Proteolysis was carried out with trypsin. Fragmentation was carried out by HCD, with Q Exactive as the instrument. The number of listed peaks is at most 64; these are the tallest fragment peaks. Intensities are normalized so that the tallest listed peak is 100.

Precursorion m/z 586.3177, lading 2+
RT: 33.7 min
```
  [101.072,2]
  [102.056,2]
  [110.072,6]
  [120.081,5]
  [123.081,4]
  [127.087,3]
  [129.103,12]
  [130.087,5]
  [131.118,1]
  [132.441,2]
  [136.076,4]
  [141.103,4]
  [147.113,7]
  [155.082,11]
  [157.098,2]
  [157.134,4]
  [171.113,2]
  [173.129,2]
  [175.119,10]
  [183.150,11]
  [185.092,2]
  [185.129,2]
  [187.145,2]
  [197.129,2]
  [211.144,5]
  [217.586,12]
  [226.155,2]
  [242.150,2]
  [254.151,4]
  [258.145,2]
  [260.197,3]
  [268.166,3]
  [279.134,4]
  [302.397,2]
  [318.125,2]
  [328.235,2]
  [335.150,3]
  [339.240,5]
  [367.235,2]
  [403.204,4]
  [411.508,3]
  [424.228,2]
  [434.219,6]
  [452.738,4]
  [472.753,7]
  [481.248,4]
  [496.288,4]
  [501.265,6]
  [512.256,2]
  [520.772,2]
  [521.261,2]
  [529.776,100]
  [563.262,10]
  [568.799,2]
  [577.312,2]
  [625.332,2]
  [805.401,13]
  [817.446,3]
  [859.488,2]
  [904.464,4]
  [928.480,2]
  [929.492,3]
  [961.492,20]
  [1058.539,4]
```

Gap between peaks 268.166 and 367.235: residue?
The observed gap, 99.069, agrees with the residue mass of valine (V), 99.068.

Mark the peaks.
y1 (175.12); y2 (335.15); y3 (434.22); y4 (563.26); y5 (805.40); y5^2 (403.20); y6 (904.46); y6^2 (452.74); y7 (961.49); y7^2 (481.25); y8 (1058.54); y8^2 (529.78); b2 (211.14); b3 (268.17); b4 (367.24); y2-NH3 (318.13); y8-H2O^2 (520.77); y8-NH3^2 (521.26); a2 (183.15); a4 (339.24); parent-H2O^2 (577.31); int. PG-CO (127.09); int. GV-CO (129.10); int. PG (155.08); int. GV (157.10); int. PGV (254.15); int. PGVK[+114.0429] (496.29); int. PGVK[+114.0429]E (625.33); E immonium (102.06)

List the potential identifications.
LPGVK[+114.0429]EVC[+57.0215]R (0.99)

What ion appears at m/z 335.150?
What appears at m/z 335.150 is y2, namely the last 2 residues (CR), charge 1+.

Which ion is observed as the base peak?
Assignment for m/z 529.776: y8^2, i.e. the last 8 residues (PGVKEVCR), charge 2+.